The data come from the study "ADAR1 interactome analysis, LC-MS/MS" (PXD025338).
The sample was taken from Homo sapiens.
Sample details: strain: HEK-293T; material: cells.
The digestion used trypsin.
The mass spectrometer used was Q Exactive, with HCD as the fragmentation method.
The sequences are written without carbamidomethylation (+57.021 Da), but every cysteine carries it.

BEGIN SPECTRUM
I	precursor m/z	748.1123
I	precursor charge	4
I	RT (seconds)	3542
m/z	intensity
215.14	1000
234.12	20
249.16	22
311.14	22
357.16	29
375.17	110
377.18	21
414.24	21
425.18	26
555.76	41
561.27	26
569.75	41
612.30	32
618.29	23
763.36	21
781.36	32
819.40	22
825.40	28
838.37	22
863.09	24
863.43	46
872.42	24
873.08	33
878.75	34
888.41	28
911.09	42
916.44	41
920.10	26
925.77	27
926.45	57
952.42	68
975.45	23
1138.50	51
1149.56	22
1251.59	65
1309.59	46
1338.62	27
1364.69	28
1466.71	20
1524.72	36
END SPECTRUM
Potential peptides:
1. GLKDM[Oxidation]GYGNWISKPQEEKNFYLCPV, almost certain, 99%
PTMs: oxidation on M5; Formula: C135H201N33O40S2; Theoretical neutral mass: 2988.4150 Da; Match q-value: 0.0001; Protein match: Double-stranded RNA-specific adenosine deaminase (ADAR, P55265); Residues: 1202-1226
Fragment assignments: {"215.14": "y2", "311.14": "internal FY", "357.16": "y3-H2O", "375.17": "y3", "414.24": "b4", "425.18": "internal NFY", "561.27": "b5", "569.75": "b10++", "612.30": "internal PQEEK", "618.29": "b6", "763.36": "b7-H2O", "781.36": "b7", "838.37": "b8", "872.42": "b22+++", "925.77": "b23+++", "952.42": "b9", "975.45": "b17++", "1138.50": "b10", "1251.59": "b11", "1338.62": "b12", "1466.71": "b13"}